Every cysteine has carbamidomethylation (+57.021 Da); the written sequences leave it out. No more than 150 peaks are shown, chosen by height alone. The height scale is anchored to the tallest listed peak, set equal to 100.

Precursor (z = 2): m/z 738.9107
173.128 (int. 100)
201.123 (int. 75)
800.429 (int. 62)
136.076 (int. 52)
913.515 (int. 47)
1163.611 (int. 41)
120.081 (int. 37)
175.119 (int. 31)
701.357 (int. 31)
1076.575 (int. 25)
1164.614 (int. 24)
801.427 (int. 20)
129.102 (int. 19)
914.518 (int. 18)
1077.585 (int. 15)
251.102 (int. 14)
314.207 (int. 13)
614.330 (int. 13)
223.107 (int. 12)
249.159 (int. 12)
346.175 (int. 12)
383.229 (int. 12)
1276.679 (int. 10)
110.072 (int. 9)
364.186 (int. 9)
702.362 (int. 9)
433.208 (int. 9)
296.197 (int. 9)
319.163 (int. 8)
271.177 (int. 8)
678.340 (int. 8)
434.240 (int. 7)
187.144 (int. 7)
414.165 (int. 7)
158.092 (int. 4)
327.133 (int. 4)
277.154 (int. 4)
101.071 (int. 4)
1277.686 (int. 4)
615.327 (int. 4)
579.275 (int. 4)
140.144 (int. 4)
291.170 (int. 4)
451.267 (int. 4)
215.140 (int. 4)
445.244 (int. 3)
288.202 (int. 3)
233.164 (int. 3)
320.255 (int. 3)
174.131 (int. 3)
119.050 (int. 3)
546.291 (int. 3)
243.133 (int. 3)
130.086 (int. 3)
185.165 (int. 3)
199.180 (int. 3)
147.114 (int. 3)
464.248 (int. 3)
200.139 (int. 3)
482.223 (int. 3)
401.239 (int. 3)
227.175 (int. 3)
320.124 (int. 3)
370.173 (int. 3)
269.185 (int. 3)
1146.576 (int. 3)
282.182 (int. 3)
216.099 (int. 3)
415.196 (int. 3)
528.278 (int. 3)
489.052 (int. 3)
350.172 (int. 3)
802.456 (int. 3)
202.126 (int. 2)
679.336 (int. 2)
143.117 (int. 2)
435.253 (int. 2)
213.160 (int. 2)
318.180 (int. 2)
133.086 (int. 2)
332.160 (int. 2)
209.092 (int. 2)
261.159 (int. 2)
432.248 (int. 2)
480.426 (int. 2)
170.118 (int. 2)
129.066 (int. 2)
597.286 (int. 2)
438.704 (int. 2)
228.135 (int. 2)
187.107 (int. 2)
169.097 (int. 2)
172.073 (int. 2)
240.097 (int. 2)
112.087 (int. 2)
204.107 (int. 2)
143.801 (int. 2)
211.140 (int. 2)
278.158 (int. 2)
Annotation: 175.119 = y1, 288.202 = y2, 451.267 = y3, 614.330 = y4, 701.357 = y5, 800.429 = y6, 913.515 = y7, 1076.575 = y8, 1163.611 = y9, 1276.679 = y10, 201.123 = b2, 314.207 = b3, 401.239 = b4, 158.092 = y1-17, 271.177 = y2-17, 434.240 = y3-17, 1146.576 = y9-17, 296.197 = b3-18, 383.229 = b4-18, 546.291 = b5-18, 173.128 = a2, 169.097 = internal VS-18, 185.165 = internal IV-28, 187.107 = internal VS, 199.180 = internal LL-28, 213.160 = internal IV, 223.107 = internal SY-28, 227.175 = internal LL, 249.159 = internal YI-28, 251.102 = internal SY, 277.154 = internal YI, 327.133 = internal YY, 332.160 = internal VSY-18, 346.175 = internal LSY-18, 350.172 = internal VSY, 364.186 = internal LSY, 414.165 = internal SYY, 112.087 = imm(R-17), 136.076 = imm(Y), 174.131 = a2 iso1, 202.126 = b2 iso1, 278.158 = internal YI iso1, 702.362 = y5 iso1, 801.427 = y6 iso1, 914.518 = y7 iso1, 1077.585 = y8 iso1, 1164.614 = y9 iso1, 1277.686 = y10 iso1
Likeliest peptide: SLLSYIVSYYLR, very high
Modifications: none; Elemental formula: C71H109N15O19; Calculated monoisotopic mass: 1475.8024 Da; Mass error: +3.0 ppm; Explained intensity: 78%; Measured neutral mass: 1475.807 Da; Order taken from the database: S1-L2

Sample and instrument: This one is from Homo sapiens. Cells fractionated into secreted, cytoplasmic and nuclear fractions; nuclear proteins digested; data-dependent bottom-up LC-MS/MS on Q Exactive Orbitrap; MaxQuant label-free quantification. Recorded for this sample: material: primary fibroblasts; treatment: untreated control; extract: nuclear protein fraction; method: LC-MS/MS Q Exactive, data-dependent, label-free. Digestion: trypsin. Precursor fragmentation: HCD.